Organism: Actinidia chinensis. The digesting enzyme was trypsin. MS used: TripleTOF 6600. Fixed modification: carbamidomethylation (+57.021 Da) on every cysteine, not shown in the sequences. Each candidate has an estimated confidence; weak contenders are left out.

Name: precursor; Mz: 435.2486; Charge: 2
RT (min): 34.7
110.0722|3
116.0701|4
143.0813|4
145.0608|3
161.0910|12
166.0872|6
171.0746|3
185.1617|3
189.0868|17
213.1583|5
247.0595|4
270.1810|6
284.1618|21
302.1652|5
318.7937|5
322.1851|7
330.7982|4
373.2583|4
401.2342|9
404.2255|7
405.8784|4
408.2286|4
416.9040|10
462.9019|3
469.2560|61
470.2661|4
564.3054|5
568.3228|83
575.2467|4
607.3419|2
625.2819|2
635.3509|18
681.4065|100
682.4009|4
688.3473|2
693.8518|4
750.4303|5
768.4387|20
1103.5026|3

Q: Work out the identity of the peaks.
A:
mz,ion
322.1851,y(2)
469.2560,y(3)
568.3228,y(4)
681.4065,y(5)
768.4387,y(6)
189.0868,b(2)
302.1652,b(3)
401.2342,b(4)
750.4303,y(6)-18
171.0746,b(2)-18
284.1618,b(3)-18
161.0910,a(2)
213.1583,LV internal

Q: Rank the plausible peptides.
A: TSLVFFR (confidence 99%)

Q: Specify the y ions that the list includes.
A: y2, y3, y4, y5 and y6.